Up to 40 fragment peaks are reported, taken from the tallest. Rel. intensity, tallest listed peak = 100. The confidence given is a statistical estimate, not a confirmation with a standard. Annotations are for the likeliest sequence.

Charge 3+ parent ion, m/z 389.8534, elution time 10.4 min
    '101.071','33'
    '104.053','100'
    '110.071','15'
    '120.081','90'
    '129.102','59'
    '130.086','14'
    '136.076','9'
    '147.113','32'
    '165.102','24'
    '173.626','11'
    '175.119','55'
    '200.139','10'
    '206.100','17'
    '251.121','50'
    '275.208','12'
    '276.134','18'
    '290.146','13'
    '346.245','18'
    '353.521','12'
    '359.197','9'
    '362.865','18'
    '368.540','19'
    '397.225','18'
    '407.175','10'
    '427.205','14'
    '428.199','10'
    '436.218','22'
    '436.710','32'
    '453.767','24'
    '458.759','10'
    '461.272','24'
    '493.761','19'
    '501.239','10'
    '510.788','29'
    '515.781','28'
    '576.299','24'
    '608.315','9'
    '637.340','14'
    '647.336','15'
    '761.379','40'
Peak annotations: 147.113 [y1 +K], 275.208 [y2 +K], 346.245 [y3 +A], 173.626 [y3^2], 461.272 [y4 +D], 576.299 [y5 +D], 647.336 [y6 +A], 761.379 [y7 +N], 407.175 [b3 +MFQ], 129.102 [y1-H2O], 130.086 [y1-NH3], 436.218 [y8-H2O^2], 436.710 [y8-NH3^2], 251.121 [a2], 200.139 [internal AK], 276.134 [internal FQ], 101.071 [imm. Q], 104.053 [imm. M], 120.081 [imm. F]
Peptide candidates:
#1 MFQNADDAKK 0.99
Mods: none; Elemental formula: C49H78N14O17S; Share of listed intensity explained: 62%

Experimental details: Digested with trypsin. Tandem mass spectra were obtained on Orbitrap Exploris 480 by means of HCD fragmentation.